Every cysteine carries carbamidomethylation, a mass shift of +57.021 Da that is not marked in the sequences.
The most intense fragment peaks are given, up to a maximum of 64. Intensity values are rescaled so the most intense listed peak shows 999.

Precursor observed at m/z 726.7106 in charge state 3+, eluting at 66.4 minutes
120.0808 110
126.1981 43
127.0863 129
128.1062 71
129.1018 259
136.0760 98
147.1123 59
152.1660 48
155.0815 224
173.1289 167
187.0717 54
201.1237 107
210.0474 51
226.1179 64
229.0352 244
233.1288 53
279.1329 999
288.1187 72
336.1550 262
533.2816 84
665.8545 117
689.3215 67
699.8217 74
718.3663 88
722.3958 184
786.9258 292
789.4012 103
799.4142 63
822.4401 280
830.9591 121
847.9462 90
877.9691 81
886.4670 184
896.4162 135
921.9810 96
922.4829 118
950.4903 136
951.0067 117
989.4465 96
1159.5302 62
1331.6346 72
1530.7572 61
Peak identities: 279.1329 [y2], 336.1550 [y3], 665.8545 [b12²⁺], 722.3958 [b13²⁺], 786.9258 [b14²⁺], 822.4401 [b15²⁺], 886.4670 [b16²⁺], 921.9810 [b17²⁺], 950.4903 [b18²⁺], 877.9691 [b16-NH3²⁺], 127.0863 [GP-CO internal], 155.0815 [GP internal], 173.1289 [LS-CO internal], 201.1237 [LS internal], 226.1179 [PAG internal], 136.0760 [imm(Y)], 922.4829 [b17²⁺ isotope]
Best candidate: KLSLQERPAGSYLEAQAGPY 90%
Modified residues: none
Elemental formula: C97H152N26O31
Monoisotopic mass: 2177.1117 Da
Precursor mass error: -0.8 ppm
Matched intensity: 61%
Bond coverage: 7 of 19
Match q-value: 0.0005
Source protein: Calcium/calmodulin-dependent protein kinase kinase 1 (CAMKK1, Q8N5S9)
Residues: 72-91
Protein's organism: Homo sapiens
Observed mass: 2177.110 Da
Termini: one end was not made by the enzyme
Order not fixed by the main ion series: K1-Y12, P19-Y20

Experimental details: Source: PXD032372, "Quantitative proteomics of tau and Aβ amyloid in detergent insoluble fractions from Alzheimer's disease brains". The analysed material came from Homo sapiens. Sample conditions: material: frontal cortex; clinical group: Alzheimer's disease. Protease used: trypsin. Instrument and fragmentation method: Orbitrap Eclipse, HCD.